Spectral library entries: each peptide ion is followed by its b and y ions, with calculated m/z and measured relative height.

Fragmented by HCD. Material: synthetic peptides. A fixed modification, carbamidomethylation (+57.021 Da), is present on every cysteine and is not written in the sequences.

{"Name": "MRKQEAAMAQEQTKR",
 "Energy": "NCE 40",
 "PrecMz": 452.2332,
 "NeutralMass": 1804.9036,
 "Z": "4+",
 "ms2": [[175.119, 100, "y(1)"], [208.626, 2, "b(3)++"], [272.655, 12, "b(4)++"], [288.149, 15, "b(2)"], [303.214, 25, "y(2)"], [337.176, 7, "b(5)++"], [372.695, 13, "b(6)++"], [395.214, 11, "y(6)++"], [404.262, 60, "y(3)"], [408.213, 28, "b(7)++"], [430.733, 26, "y(7)++"], [473.733, 12, "b(8)++"], [509.252, 8, "b(9)++"], [531.772, 5, "y(9)++"], [532.320, 51, "y(4)"], [544.302, 15, "b(4)"], [661.363, 62, "y(5)"], [673.345, 10, "b(5)"], [744.382, 11, "b(6)"], [789.421, 34, "y(6)"], [815.419, 13, "b(7)"], [860.458, 42, "y(7)"], [946.460, 4, "b(8)"], [991.499, 4, "y(8)"], [1017.497, 5, "b(9)"]]}

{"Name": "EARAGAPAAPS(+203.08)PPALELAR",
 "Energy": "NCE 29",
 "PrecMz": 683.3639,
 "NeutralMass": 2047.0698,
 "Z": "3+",
 "ms2": [[175.119, 6, "y(1)"], [246.156, 3, "y(2)"], [327.172, 7, "b(7)++"], [359.240, 3, "y(3)"], [362.690, 6, "b(8)++"], [398.209, 16, "b(9)++"], [433.758, 100, "y(8)++"], [446.735, 2, "b(10)++"], [488.283, 2, "y(4)"], [556.284, 6, "b(6)"], [627.340, 3, "y(10)++"], [724.374, 22, "b(8)"], [769.457, 16, "y(7)"], [795.411, 75, "b(9)"], [866.509, 29, "y(8)"], [924.502, 95, "y(17)++"]]}

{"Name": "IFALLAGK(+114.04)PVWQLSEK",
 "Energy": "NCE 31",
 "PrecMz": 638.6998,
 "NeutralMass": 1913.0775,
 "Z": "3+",
 "ms2": [[147.113, 13, "y(1)"], [261.160, 94, "b(2)"], [332.197, 100, "b(3)"], [445.281, 33, "b(4)"], [558.365, 7, "b(5)"], [614.838, 40, "y(9)++"], [629.402, 11, "b(6)"], [643.349, 66, "y(10)++"], [678.867, 55, "y(11)++"], [686.424, 15, "b(7)"], [735.409, 53, "y(12)++"], [791.951, 19, "y(13)++"], [827.470, 25, "y(14)++"], [901.004, 3, "y(15)++"], [1228.668, 27, "y(9)"], [1285.690, 33, "y(10)"], [1356.727, 23, "y(11)"], [1469.811, 3, "y(12)"]]}

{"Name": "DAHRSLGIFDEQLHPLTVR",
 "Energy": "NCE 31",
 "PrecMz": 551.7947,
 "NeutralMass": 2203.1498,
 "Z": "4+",
 "ms2": [[175.119, 18, "y(1)"], [187.071, 3, "b(2)"], [240.619, 5, "b(4)++"], [274.187, 3, "y(2)"], [284.135, 12, "b(5)++"], [293.190, 12, "y(5)++"], [324.130, 3, "b(3)"], [340.677, 13, "b(6)++"], [361.719, 12, "y(6)++"], [369.188, 33, "b(7)++"], [375.235, 7, "y(3)"], [418.261, 3, "y(7)++"], [425.730, 22, "b(8)++"], [452.242, 12, "y(11)+++"], [480.231, 3, "b(4)"], [482.290, 5, "y(8)++"], [488.319, 5, "y(4)"], [499.264, 7, "b(9)++"], [540.602, 7, "b(14)+++"], [546.812, 20, "y(9)++"], [556.778, 17, "b(10)++"], [567.263, 7, "b(5)"], [585.372, 100, "y(5)"], [604.325, 50, "y(10)++"], [621.299, 12, "b(11)++"], [627.683, 15, "y(16)+++"], [673.369, 37, "y(17)+++"], [677.353, 3, "b(18)+++"], [677.859, 68, "y(11)++"], [680.347, 8, "b(6)"], [685.328, 30, "b(12)++"], [722.431, 23, "y(6)"], [734.401, 8, "y(12)++"], [737.369, 40, "b(7)"], [741.870, 10, "b(13)++"], [762.912, 15, "y(13)++"], [835.515, 5, "y(7)"], [850.453, 22, "b(8)"]]}

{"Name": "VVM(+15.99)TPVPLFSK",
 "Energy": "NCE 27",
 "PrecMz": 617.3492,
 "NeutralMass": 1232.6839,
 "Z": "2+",
 "ms2": [[147.113, 3, "y(1)"], [199.144, 26, "b(2)"], [234.145, 8, "y(2)"], [346.180, 35, "b(3)"], [381.213, 5, "y(3)"], [394.239, 4, "y(7)++"], [447.227, 15, "b(4)"], [518.281, 24, "y(9)++"], [544.280, 1, "b(5)"], [567.815, 12, "y(10)++"], [591.350, 39, "y(5)"], [643.348, 4, "b(6)"], [690.419, 4, "y(6)"], [787.471, 100, "y(7)"], [853.485, 1, "b(8)"], [888.519, 61, "y(8)"], [1000.554, 2, "b(9)"], [1035.554, 56, "y(9)"], [1134.623, 2, "y(10)"]]}

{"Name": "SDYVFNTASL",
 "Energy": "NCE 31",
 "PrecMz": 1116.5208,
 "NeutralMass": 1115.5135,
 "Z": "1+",
 "ms2": [[203.066, 3, "b(2)"], [219.134, 5, "y(2)"], [290.171, 3, "y(3)"], [366.130, 100, "b(3)"], [391.219, 3, "y(4)"], [465.198, 36, "b(4)"], [505.262, 3, "y(5)"], [612.266, 16, "b(5)"], [652.330, 3, "y(6)"], [827.357, 6, "b(7)"]]}

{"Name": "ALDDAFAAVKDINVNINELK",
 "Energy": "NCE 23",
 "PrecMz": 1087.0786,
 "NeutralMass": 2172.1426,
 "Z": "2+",
 "ms2": [[260.197, 50, "y(2)"], [503.282, 50, "y(4)"], [633.288, 12, "b(6)"], [704.325, 50, "b(7)"], [730.409, 62, "y(6)"], [775.362, 38, "b(8)"], [844.473, 12, "y(15)++"], [874.430, 75, "b(9)"], [879.991, 100, "y(16)++"], [937.505, 38, "y(17)++"], [943.521, 50, "y(8)"], [957.484, 62, "b(18)++"], [995.018, 38, "y(18)++"], [1014.026, 38, "b(19)++"], [1056.605, 50, "y(9)"], [1117.552, 38, "b(11)"], [1171.632, 88, "y(10)"], [1230.636, 38, "b(12)"], [1299.727, 75, "y(11)"], [1398.795, 38, "y(12)"], [1469.832, 12, "y(13)"]]}

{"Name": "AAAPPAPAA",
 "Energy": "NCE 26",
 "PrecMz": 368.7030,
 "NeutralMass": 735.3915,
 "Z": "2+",
 "ms2": [[143.081, 43, "b(2)"], [161.092, 12, "y(2)"], [214.119, 10, "b(3)"], [258.145, 60, "y(3)"], [311.171, 10, "b(4)"], [329.182, 4, "y(4)"], [408.224, 17, "b(5)"], [426.235, 7, "y(5)"], [479.261, 100, "b(6)"], [523.287, 44, "y(6)"], [576.314, 10, "b(7)"], [594.325, 5, "y(7)"], [647.351, 4, "b(8)"]]}

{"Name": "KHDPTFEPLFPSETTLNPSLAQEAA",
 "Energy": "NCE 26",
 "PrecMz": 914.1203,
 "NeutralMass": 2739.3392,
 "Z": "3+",
 "ms2": [[161.092, 33, "y(2)"], [290.135, 11, "y(3)"], [381.188, 11, "b(3)"], [418.193, 13, "y(4)"], [476.730, 17, "b(8)++"], [489.230, 9, "y(5)"], [533.272, 46, "b(9)++"], [606.806, 89, "b(10)++"], [655.332, 9, "b(11)++"], [726.357, 15, "b(6)"], [763.370, 15, "b(13)++"], [786.399, 26, "y(8)"], [813.894, 9, "b(14)++"], [855.400, 39, "b(7)"], [864.417, 20, "b(15)++"], [920.959, 24, "b(16)++"], [977.981, 100, "b(17)++"], [1065.536, 22, "b(9)"], [1070.023, 28, "b(19)++"], [1126.565, 35, "b(20)++"], [1162.084, 61, "b(21)++"], [1212.605, 48, "b(10)"], [1226.113, 17, "b(22)++"]]}

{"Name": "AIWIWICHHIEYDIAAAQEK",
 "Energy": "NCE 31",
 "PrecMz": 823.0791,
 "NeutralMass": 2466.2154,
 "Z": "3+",
 "ms2": [[147.113, 16, "y(1)"], [185.128, 23, "b(2)"], [276.155, 7, "y(2)"], [371.208, 47, "b(3)"], [404.214, 7, "y(3)"], [475.251, 14, "y(4)"], [484.292, 5, "b(4)"], [546.288, 13, "y(5)"], [617.325, 19, "y(6)"], [694.346, 3, "y(12)++"], [762.876, 7, "y(13)++"], [811.900, 5, "b(12)++"], [842.891, 22, "y(14)++"], [845.436, 7, "y(8)"], [869.414, 19, "b(13)++"], [899.433, 26, "y(15)++"], [961.475, 5, "b(15)++"], [992.473, 100, "y(16)++"], [1008.500, 7, "y(9)"], [1049.015, 29, "y(17)++"], [1137.542, 22, "y(10)"], [1142.054, 19, "y(18)++"], [1198.596, 12, "y(19)++"], [1250.626, 17, "y(11)"], [1387.685, 14, "y(12)"]]}

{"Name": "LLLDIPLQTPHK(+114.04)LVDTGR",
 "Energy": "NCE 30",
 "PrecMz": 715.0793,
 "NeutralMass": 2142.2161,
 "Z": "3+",
 "ms2": [[175.119, 1, "y(1)"], [227.175, 22, "b(2)"], [333.188, 9, "y(3)"], [340.259, 3, "b(3)"], [448.215, 3, "y(4)"], [455.286, 16, "b(4)"], [520.286, 2, "y(8)++"], [547.283, 2, "y(5)"], [568.370, 2, "b(5)"], [568.812, 6, "y(9)++"], [619.336, 3, "y(10)++"], [660.367, 3, "y(6)"], [683.365, 4, "y(11)++"], [739.907, 5, "y(12)++"], [788.434, 100, "y(13)++"], [844.976, 13, "y(14)++"], [902.505, 16, "y(7)"], [959.031, 17, "y(16)++"], [1015.573, 1, "y(17)++"], [1039.564, 1, "y(8)"], [1136.617, 15, "y(9)"], [1237.665, 6, "y(10)"], [1365.723, 1, "y(11)"]]}

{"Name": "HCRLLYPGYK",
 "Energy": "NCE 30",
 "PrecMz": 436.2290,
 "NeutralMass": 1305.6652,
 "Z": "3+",
 "ms2": [[147.113, 56, "y(1)"], [227.603, 10, "b(3)++"], [232.629, 8, "y(4)++"], [284.145, 10, "b(4)++"], [298.097, 4, "b(2)"], [310.176, 19, "y(2)"], [340.687, 35, "b(5)++"], [367.198, 11, "y(3)"], [422.218, 82, "b(6)++"], [454.198, 5, "b(3)"], [464.250, 47, "y(4)"], [470.745, 13, "b(7)++"], [499.255, 100, "b(8)++"], [505.295, 3, "y(8)++"], [567.282, 22, "b(4)"], [580.787, 10, "b(9)++"], [585.310, 48, "y(9)++"], [627.314, 8, "y(5)"], [680.366, 24, "b(5)"], [740.398, 1, "y(6)"], [843.429, 47, "b(6)"], [997.504, 39, "b(8)"]]}

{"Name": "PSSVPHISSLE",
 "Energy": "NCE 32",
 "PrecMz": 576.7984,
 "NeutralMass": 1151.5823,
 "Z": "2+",
 "ms2": [[148.060, 40, "y(1)"], [185.092, 33, "b(2)"], [261.145, 29, "y(2)"], [272.124, 22, "b(3)"], [303.156, 33, "b(6)++"], [359.698, 17, "b(7)++"], [371.193, 16, "b(4)"], [403.214, 28, "b(8)++"], [446.730, 28, "b(9)++"], [468.245, 7, "b(5)"], [503.272, 4, "b(10)++"], [548.293, 9, "y(5)"], [605.304, 31, "b(6)"], [685.352, 12, "y(6)"], [718.388, 19, "b(7)"], [782.404, 100, "y(7)"], [805.420, 7, "b(8)"], [881.473, 8, "y(8)"], [892.452, 12, "b(9)"], [968.505, 25, "y(9)"], [1005.536, 7, "b(10)"], [1055.537, 47, "y(10)"]]}